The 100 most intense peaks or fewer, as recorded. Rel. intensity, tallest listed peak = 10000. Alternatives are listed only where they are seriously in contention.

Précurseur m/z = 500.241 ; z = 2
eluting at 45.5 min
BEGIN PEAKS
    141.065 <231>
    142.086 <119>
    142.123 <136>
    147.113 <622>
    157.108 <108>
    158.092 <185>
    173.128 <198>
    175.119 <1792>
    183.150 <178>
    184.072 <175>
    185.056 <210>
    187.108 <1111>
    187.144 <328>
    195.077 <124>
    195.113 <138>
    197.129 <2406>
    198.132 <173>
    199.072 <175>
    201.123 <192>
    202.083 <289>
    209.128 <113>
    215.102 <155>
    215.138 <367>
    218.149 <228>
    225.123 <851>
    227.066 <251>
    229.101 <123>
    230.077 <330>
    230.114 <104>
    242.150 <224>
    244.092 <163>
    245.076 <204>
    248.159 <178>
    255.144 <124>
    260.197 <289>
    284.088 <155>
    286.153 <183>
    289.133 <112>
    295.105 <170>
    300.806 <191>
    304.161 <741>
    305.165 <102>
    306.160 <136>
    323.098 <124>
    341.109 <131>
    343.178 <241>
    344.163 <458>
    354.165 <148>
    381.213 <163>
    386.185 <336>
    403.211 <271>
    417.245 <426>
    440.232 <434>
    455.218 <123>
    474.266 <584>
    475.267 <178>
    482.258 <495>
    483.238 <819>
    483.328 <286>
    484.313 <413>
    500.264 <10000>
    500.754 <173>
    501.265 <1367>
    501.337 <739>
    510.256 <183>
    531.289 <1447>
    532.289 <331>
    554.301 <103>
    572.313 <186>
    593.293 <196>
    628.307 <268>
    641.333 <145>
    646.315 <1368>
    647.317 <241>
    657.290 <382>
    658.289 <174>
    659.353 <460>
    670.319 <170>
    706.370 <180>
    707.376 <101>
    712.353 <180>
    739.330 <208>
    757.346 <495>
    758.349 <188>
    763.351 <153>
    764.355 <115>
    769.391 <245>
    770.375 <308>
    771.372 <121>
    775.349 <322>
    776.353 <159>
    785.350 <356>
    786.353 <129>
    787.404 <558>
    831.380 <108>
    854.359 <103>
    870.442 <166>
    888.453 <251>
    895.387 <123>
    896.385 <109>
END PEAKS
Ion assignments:
y(1) +R	175.119
y(2) +E	304.161
y(3) +L	417.245
y(4) +G	474.266
y(5) +G	531.289
y(6) +D	646.315
y(7) +E	775.349
b(2) +[-18.0106]-EL	225.123
b(3) +E	354.165
y(1)-H2O	157.108
y(1)-NH3	158.092
y(2)-H2O	286.153
y(6)-H2O	628.307
y(7)-H2O	757.346
a(2)	197.129
internal DGG	230.077
a(2) 13C	198.132
y(2) 13C	305.165
y(4) 13C	475.267
y(5) 13C	532.289
y(6) 13C	647.317
y(7)-H2O 13C	758.349
y(7) 13C	776.353
Interpretation: [-18.0106]-ELEDGGLER
Reliability: 0.70
Could also be: other (prob. 0.30)

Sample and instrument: Sample source (organism): Rattus norvegicus. Recorded for this sample: strain: Sprague-Dawley; material: liver; treatment: none (standard diet alone); dose: 0 mg/kg body weight; medium: standard diet; time: 12 weeks. Digestion of the proteins employed trypsin. Spectra were acquired by HCD fragmentation; the instrument was Q Exactive.